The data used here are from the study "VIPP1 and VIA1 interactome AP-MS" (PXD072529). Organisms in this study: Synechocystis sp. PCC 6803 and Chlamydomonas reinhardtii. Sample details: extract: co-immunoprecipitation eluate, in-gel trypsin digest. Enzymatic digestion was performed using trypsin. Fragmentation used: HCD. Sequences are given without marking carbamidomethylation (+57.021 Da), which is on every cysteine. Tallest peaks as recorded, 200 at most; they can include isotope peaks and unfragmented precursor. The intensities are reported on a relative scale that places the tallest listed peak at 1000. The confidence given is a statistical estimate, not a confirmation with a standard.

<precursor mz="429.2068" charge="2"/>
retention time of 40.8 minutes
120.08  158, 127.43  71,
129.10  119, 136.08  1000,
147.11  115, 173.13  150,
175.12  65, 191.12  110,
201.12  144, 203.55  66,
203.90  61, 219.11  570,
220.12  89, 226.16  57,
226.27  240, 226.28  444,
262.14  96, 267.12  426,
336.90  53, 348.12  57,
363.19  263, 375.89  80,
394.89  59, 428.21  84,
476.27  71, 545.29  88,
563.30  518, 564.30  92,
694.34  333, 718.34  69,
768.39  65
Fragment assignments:
- 147.11: y(1) +K
- 262.14: y(2) +D
- 363.19: y(3) +T
- 476.27: y(4) +L
- 563.30: y(5) +S
- 694.34: y(6) +M
- 129.10: y(1)-H2O
- 545.29: y(5)-H2O
- 267.12: a(2)
- 173.13: int SL-CO
- 201.12: int SL
- 136.08: Y immonium
- 564.30: y(5) iso1
Match: YMSLTDK
Match probability: 0.99
Next best: none
Monoisotopic mass: 856.4001 Da
Precursor error: -1.2 ppm
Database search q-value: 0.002
Protein: Histidine kinase/HSP90-like ATPase domain-containing protein (CHLRE_09g386750v5, A8J1U1)
Residues: 51-57
Species: Chlamydomonas reinhardtii
Residues whose order the peaks leave open: none